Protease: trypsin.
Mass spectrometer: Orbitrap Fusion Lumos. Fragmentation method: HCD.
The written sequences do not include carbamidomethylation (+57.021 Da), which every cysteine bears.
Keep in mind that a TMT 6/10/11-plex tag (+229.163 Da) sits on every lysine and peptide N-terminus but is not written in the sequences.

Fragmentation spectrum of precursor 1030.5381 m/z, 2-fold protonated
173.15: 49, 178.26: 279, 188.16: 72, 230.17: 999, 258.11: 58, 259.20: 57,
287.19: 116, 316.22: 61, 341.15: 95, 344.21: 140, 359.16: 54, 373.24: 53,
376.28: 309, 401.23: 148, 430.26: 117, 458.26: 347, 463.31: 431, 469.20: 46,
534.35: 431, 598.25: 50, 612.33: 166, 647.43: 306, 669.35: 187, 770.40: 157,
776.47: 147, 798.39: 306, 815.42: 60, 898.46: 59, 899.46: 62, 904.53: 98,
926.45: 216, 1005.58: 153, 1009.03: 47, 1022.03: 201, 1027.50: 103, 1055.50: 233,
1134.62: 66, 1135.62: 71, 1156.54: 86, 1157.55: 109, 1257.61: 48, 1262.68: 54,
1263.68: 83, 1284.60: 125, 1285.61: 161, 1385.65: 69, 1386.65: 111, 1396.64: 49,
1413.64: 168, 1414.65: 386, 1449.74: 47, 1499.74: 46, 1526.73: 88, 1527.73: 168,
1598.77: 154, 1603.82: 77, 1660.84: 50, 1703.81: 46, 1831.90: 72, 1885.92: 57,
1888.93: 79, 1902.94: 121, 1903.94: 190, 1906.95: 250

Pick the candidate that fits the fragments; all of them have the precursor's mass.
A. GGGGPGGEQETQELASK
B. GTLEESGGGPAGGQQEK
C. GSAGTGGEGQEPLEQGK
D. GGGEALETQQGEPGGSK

A = GGGGPGGEQETQELASK.

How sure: 99%
Fragment assignments:
230.17,tag ion
258.11,int(EQ)
259.20,a_1+
287.19,b_1+
316.22,a_2+
341.15,int(PGGE)
344.21,b_2+
359.16,int(QET)
373.24,a_3+
376.28,y_1+
401.23,b_3+
430.26,a_4+
458.26,b_4+
463.31,y_2+
469.20,int(PGGEQ)
534.35,y_3+
598.25,int(PGGEQE)
612.33,b_6+
647.43,y_4+
669.35,b_7+
770.40,a_8+
776.47,y_5+
798.39,b_8+
898.46,a_9+
899.46,a_9+ isotope
904.53,y_6+
926.45,b_9+
1005.58,y_7+
1022.03,p-NH3++
1027.50,a_10+
1055.50,b_10+
1134.62,y_8+
1135.62,y_8+ isotope
1156.54,b_11+
1157.55,b_11+ isotope
1262.68,y_9+
1263.68,y_9+ isotope
1284.60,b_12+
1285.61,b_12+ isotope
1385.65,a_13+
1386.65,a_13+ isotope
1413.64,b_13+
1526.73,b_14+